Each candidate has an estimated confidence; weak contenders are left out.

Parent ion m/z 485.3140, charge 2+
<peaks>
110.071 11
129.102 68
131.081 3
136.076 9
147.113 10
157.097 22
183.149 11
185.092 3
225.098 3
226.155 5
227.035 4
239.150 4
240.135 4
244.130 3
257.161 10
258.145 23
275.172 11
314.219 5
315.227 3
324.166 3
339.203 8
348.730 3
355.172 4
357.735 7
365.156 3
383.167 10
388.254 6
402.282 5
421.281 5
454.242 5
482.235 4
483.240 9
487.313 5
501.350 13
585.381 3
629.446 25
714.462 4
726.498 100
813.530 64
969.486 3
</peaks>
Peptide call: GVSPKVRKV (confident)
Theoretical neutral mass: 968.6131 Da
Precursor error: +0.4 ppm
Explained intensity: 62%
Species: Homo sapiens
Measured neutral mass: 968.613 Da
Order taken from the database: G1-V2, R7-V9
Fragment ions: 129.102 is a2, 157.097 is b2, 185.092 is SP internal, 226.155 is PK internal, 244.130 is b3, 315.227 is y5++, 402.282 is y3, 501.350 is y4, 629.446 is y5, 726.498 is y6, 813.530 is y7

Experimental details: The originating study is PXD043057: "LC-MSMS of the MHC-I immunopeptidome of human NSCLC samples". The sample material stems from Homo sapiens. Proteogenomic study of the MHC class I immunopeptidome of primary non-small cell lung cancer tumors, using sample-specific RNA-seq databases to identify MHC I-associated peptides and classify them as mutated or unmutated tumor antigens. All runs are tumor samples from individual patients, some injected twice, with no treatment or control groups. Recorded for this sample: material: lung tumor tissue; clinical group: non-small cell lung carcinoma; extract: MHC class I immunoprecipitation (W6/32), eluted peptides. Digestion protocol: none (no protease). Mass spectrometer used: orbitrap.